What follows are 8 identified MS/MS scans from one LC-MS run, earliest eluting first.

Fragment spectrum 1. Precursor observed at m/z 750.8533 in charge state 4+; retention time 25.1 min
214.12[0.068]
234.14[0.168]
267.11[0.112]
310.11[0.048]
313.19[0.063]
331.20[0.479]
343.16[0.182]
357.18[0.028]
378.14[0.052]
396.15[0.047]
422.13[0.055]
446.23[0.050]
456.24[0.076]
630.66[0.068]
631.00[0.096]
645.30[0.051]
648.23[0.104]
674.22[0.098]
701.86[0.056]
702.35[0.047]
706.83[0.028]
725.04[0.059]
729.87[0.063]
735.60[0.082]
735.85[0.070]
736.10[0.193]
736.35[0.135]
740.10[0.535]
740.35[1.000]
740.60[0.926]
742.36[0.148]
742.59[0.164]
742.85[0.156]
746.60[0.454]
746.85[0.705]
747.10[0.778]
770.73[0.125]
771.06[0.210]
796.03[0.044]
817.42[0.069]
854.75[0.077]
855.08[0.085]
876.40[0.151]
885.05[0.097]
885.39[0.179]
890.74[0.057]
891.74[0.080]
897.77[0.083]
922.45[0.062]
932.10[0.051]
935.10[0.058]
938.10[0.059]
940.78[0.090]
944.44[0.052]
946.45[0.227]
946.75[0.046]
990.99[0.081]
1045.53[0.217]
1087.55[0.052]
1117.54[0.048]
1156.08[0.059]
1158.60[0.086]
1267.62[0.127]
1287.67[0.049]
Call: (+43.01)-HEEHDHGPEALHRQHRGMTELEPSK [0.90]
Mass error: +1.2 ppm
Share of listed intensity explained: 37%
Organism: Homo sapiens
Neutral mass: 2999.384 Da
Matched peaks:
y2: 234.14
y3: 331.20
y16+++: 630.66
y19+++: 725.04
y20+++: 770.73
y22+++: 854.75
y23+++: 897.77
y24+++: 940.78
b2: 310.11
b22+++: 890.74
y3-H2O: 313.19
y11-NH3: 1267.62
prec-NH3++++: 746.60
y16+++ isotope: 631.00
prec-NH3++++ isotope: 746.85
prec-NH3++++ 2nd isotope: 747.10
y20+++ isotope: 771.06

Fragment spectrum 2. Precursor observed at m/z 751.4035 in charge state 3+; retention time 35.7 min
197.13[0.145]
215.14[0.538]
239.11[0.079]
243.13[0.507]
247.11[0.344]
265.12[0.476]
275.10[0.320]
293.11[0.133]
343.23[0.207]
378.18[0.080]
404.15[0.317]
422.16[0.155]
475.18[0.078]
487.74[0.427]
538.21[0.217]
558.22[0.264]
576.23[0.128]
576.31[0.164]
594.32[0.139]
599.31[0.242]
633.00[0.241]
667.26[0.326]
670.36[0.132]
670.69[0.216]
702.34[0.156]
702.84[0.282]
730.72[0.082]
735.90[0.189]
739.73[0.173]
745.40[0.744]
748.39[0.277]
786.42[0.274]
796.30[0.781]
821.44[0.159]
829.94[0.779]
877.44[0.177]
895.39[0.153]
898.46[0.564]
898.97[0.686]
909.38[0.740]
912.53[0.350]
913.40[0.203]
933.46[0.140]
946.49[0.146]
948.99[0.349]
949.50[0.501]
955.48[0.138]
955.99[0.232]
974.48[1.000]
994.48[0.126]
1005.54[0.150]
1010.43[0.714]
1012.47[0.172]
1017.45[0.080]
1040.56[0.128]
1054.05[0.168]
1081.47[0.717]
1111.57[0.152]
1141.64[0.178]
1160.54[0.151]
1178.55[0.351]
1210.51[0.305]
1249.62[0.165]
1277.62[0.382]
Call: ELLTHSTTEVTQPRTNTPVK [0.90]
Mass error: +3.5 ppm
Share of listed intensity explained: 40%
Organism: Homo sapiens
Neutral mass: 2251.189 Da
Matched peaks:
y3: 343.23
y8: 912.53
y10: 1141.64
y13++: 735.90
y14++: 786.42
y15++: 829.94
y16++: 898.46
y17++: 948.99
y17+++: 633.00
y18++: 1005.54
y18+++: 670.69
b2: 243.13
b5: 594.32
b10: 1111.57
b17++: 955.48
y15-NH3++: 821.44
b5-H2O: 576.31
b9-H2O: 994.48
b17-H2O++: 946.49
a2: 215.14
prec-H2O+++: 745.40
y16++ isotope: 898.97
y17++ isotope: 949.50
b17++ isotope: 955.99

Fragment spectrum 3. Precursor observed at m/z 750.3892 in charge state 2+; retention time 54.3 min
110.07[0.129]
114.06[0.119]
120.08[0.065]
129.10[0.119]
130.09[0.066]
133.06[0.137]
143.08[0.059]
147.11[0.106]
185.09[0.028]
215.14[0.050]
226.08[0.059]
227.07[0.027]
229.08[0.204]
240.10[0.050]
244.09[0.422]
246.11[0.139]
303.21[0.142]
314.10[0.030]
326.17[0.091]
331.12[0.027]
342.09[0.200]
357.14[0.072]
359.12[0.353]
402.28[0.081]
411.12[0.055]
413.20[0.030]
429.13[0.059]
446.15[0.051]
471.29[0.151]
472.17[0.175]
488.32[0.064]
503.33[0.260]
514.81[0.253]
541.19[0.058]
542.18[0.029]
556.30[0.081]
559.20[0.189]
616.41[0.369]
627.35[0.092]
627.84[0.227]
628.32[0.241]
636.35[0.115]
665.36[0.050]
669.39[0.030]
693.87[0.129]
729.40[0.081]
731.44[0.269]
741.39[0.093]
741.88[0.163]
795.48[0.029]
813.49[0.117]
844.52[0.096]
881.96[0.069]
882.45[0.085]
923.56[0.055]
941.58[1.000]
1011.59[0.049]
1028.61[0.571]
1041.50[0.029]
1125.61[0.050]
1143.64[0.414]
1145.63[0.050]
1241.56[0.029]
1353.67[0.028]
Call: (+42.01)-ADQDSPLDLTVRK [0.99]
Mass error: +0.7 ppm
Share of listed intensity explained: 76%
Organism: Homo sapiens
Neutral mass: 1498.764 Da
Matched peaks:
y1: 147.11
y2: 303.21
y3: 402.28
y4: 503.33
y5: 616.41
y6: 731.44
y7: 844.52
y8: 941.58
y8++: 471.29
y9: 1028.61
y9++: 514.81
y10: 1143.64
y11++: 636.35
y12++: 693.87
b1: 114.06
b2: 229.08
b3: 357.14
b4: 472.17
b5: 559.20
b12: 1353.67
y1-H2O: 129.10
y1-NH3: 130.09
y9-NH3: 1011.59
y11-H2O++: 627.35
y11-NH3++: 627.84
b5-H2O: 541.19
prec-H2O++: 741.39
prec-NH3++: 741.88
internal SP: 185.09
internal LT: 215.14
internal DQ: 244.09
internal PLD: 326.17
internal QDS: 331.12
internal DQD: 359.12
internal DSPL: 413.20
internal DQDS: 446.15

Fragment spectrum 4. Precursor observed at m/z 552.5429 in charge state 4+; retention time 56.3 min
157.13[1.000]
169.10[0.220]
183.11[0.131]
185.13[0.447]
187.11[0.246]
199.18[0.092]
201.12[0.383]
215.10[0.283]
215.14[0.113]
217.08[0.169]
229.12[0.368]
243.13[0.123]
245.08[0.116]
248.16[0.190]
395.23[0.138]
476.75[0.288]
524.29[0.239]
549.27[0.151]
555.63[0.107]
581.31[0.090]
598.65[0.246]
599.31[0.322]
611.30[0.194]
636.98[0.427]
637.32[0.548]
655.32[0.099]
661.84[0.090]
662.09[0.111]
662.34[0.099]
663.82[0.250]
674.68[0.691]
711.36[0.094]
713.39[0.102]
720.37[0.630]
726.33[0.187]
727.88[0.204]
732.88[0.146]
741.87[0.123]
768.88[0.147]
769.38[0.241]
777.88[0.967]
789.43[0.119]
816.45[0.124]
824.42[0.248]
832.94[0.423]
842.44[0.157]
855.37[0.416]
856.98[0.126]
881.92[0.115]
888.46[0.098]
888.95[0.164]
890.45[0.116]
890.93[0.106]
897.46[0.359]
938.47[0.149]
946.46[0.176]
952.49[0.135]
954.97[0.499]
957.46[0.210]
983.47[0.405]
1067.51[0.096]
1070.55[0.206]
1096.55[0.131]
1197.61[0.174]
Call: (-17.03)-QSVKKVDLETLKEDSEFTK [0.99]
Mass error: +2.5 ppm
Share of listed intensity explained: 30%
Organism: Homo sapiens
Neutral mass: 2206.142 Da
Matched peaks:
y2: 248.16
y3: 395.23
y5: 611.30
y6: 726.33
y7: 855.37
y8: 983.47
y9: 1096.55
y10: 1197.61
y10++: 599.31
y11++: 663.82
y12++: 720.37
y13++: 777.88
b15++: 842.44
y12-H2O++: 711.36
y13-H2O++: 768.88
y13-H2O++ isotope: 769.38

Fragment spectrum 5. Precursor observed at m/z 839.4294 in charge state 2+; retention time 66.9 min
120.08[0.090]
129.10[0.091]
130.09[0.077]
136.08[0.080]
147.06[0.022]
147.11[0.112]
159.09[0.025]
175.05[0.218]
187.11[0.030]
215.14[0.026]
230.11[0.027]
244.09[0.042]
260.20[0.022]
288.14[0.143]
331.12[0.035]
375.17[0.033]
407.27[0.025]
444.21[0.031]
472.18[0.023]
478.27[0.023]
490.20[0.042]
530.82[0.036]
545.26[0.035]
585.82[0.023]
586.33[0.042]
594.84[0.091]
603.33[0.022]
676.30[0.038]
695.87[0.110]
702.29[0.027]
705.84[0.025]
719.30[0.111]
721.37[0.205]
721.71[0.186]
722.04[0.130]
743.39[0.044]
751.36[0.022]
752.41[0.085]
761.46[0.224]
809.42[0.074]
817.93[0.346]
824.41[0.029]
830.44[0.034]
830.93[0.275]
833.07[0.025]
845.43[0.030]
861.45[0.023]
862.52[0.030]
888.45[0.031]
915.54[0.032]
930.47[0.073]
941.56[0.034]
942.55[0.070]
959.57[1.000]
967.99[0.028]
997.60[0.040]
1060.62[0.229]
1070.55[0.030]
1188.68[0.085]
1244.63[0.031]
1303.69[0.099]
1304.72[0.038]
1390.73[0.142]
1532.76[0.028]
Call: (+43.01)-MLSDQTPTPTRFLK [0.90]
Mass error: -6.8 ppm
Share of listed intensity explained: 68%
Organism: Homo sapiens
Neutral mass: 1676.844 Da
Matched peaks:
y1: 147.11
y2: 260.20
y3: 407.27
y6: 761.46
y7: 862.52
y8: 959.57
y9: 1060.62
y9++: 530.82
y10: 1188.68
y10++: 594.84
y11: 1303.69
y12: 1390.73
y12++: 695.87
y13++: 752.41
b1: 175.05
b2: 288.14
b3: 375.17
b4: 490.20
b6: 719.30
y1-H2O: 129.10
y1-NH3: 130.09
y8-H2O: 941.56
y8-NH3: 942.55
y10-NH3++: 586.33
b4-H2O: 472.18
b6-NH3: 702.29
a1: 147.06
prec-H2O++: 830.44
prec-NH3++: 830.93
internal QT: 230.11
internal DQ: 244.09
internal SDQ: 331.12
internal LSDQ: 444.21
imm(F): 120.08

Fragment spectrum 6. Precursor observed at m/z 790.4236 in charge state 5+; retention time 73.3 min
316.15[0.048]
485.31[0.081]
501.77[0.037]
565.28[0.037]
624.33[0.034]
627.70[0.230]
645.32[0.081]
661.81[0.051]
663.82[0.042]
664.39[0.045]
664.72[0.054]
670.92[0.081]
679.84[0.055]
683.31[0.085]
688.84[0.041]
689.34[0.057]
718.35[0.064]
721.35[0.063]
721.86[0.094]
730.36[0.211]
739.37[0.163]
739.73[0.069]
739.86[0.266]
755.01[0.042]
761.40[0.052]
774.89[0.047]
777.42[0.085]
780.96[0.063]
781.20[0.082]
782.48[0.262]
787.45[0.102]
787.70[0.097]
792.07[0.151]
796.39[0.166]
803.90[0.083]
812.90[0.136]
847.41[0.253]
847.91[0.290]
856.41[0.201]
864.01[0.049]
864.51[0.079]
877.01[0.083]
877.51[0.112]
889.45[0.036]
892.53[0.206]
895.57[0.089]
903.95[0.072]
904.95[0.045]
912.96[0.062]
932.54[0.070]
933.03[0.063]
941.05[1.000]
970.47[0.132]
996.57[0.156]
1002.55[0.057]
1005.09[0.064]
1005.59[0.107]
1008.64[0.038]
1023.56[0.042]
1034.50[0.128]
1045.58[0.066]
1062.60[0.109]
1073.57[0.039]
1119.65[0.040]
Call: PC(+57.02)RPLHQLATDSTFSLDQPGGTLDLTLIRARLQEK [0.90]
Mass error: +3.3 ppm
Share of listed intensity explained: 67%
Organism: Homo sapiens
Neutral mass: 3947.082 Da
Matched peaks:
y11++: 670.92
y15++: 864.01
y16++: 892.53
y17++: 941.05
y17+++: 627.70
y18++: 1005.09
y19++: 1062.60
b5: 624.33
b6: 761.40
b7: 889.45
b8: 1002.55
b8++: 501.77
b9: 1073.57
b11++: 645.32
b12++: 688.84
b13++: 739.37
b14++: 812.90
b15++: 856.41
b16++: 912.96
b17++: 970.47
b18++: 1034.50
y17-NH3++: 932.54
y18-NH3++: 996.57
b12-H2O++: 679.84
b13-H2O++: 730.36
b14-H2O++: 803.90
b15-H2O++: 847.41
b15-NH3++: 847.91
b16-H2O++: 903.95
a9: 1045.58
internal SLD: 316.15
b12++ isotope: 689.34
b13++ isotope: 739.86
y15++ isotope: 864.51
y18++ isotope: 1005.59

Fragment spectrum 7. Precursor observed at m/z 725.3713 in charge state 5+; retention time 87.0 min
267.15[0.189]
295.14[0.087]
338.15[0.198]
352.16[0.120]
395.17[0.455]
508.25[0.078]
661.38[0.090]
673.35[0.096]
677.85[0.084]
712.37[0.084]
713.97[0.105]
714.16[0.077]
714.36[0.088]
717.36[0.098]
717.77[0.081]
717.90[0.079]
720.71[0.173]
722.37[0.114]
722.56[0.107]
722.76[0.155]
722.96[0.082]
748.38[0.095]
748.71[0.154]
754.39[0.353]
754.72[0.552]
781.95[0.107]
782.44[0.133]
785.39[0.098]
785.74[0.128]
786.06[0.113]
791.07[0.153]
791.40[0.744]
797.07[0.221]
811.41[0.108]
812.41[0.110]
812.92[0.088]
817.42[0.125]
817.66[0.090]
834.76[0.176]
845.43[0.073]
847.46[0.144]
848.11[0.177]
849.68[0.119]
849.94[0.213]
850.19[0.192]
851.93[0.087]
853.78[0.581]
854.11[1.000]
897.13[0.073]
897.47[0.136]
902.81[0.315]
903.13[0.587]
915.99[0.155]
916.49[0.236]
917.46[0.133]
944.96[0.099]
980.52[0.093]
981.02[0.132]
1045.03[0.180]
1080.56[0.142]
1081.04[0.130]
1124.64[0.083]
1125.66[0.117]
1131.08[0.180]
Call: MFFNTKFFGLQTAEEHMQLSFTNVVRQSRK via the M+1 peak [0.90]
Share of listed intensity explained: 43%
Organism: Homo sapiens
Neutral mass: 3621.820 Da (M+1 peak)
Matched peaks:
y11++: 661.38
y12++: 717.90
y13++: 781.95
y14++: 847.46
y15++: 915.99
y16++: 980.52
y17++: 1045.03
y18++: 1080.56
y18+++: 720.71
y19++: 1131.08
y19+++: 754.39
y20+++: 797.07
y21+++: 834.76
y22+++: 853.78
y23+++: 902.81
internal FFG: 352.16
y19+++ isotope: 754.72
y22+++ isotope: 854.11
y15++ isotope: 916.49
y16++ isotope: 981.02

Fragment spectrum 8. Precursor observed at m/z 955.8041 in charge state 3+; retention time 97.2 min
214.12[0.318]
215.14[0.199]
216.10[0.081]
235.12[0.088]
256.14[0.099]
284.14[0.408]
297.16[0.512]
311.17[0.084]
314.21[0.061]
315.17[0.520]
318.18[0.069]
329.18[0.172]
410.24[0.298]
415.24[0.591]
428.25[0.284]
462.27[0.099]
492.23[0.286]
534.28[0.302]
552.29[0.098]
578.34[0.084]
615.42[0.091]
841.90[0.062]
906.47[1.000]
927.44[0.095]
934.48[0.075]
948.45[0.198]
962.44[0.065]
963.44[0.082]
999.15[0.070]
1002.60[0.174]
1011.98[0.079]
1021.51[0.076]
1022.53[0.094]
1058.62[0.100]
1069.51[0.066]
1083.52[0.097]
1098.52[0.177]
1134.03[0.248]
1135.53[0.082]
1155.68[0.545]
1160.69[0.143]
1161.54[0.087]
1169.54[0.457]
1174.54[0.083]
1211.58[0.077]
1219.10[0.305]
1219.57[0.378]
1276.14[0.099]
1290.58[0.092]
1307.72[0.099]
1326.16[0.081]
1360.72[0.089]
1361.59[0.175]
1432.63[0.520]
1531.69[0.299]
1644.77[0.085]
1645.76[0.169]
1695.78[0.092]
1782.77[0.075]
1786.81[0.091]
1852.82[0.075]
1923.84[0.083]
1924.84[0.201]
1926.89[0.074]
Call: VNTLVAAANSLDNLC(+57.02)RMDPAWHPWL via the M+1 peak [0.90]
Share of listed intensity explained: 57%
Organism: Homo sapiens
Neutral mass: 2864.390 Da (M+1 peak)
Matched peaks:
y2: 318.18
y3: 415.24
y4: 552.29
y7: 906.47
y13: 1695.78
y15++: 962.44
y18++: 1098.52
y19++: 1134.03
y20++: 1169.54
y21++: 1219.10
y23++: 1326.16
b2: 214.12
b3: 315.17
b4: 428.25
y4-H2O: 534.28
b3-H2O: 297.16
b4-H2O: 410.24
internal TL: 215.14
internal NT: 216.10
internal HP: 235.12
internal PW-CO: 256.14
internal PW: 284.14
internal NTL-H2O: 311.17
internal TLV: 314.21
internal NTL: 329.18
internal PAWH: 492.23

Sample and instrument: Sample origin: Homo sapiens. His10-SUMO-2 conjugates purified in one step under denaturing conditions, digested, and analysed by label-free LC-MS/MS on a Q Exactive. Experimental condition: strain: U2OS; treatment: hydroxyurea; time: 24 h; extract: His10-SUMO-2 conjugate purification (denaturing). Precursor fragmentation: HCD.